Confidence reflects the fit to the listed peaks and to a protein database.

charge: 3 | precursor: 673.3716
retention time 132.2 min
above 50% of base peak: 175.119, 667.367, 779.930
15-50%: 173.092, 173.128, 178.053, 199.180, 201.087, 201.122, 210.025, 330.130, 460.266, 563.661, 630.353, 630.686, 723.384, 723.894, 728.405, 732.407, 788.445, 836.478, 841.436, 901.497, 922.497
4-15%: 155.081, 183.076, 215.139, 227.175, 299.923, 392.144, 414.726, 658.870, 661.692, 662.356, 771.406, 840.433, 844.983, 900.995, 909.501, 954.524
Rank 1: EAEILEVLRHPRDWVR, probability 0.90
Modified residues: none; Monoisotopic mass: 2017.0857 Da; Precursor mass error: +3.6 ppm; Matched intensity: 60%; Protein match: Oxygen-dependent coproporphyrinogen-III oxidase, mitochondrial (CPOX, P36551); Residues: 439-454; Neutral mass: 2017.093 Da
Fragment ions: 667.367 (precursor-H2O^3+), 175.119 (y1), 630.686 (y15^3+ 13C), 460.266 (y3), 330.130 (b3), 630.353 (y15^3+), 173.092 (a2), 723.384 (y11-NH3^2+), 563.661 (y13^3+), 788.445 (y12^2+), 199.180 (int IL-CO), 836.478 (y13-NH3^2+), 201.087 (b2), 901.497 (y14-NH3^2+ 13C), 922.497 (b15^2+), 909.501 (y14^2+), 658.870 (y10-NH3^2+), 414.726 (y6^2+), 183.076 (b2-H2O), 227.175 (int IL), 844.983 (y13^2+), 900.995 (y14-NH3^2+), 771.406 (b13-NH3^2+)

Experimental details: The study covers Homo sapiens and Mus musculus. The sample was digested using trypsin. Measured on Q Exactive.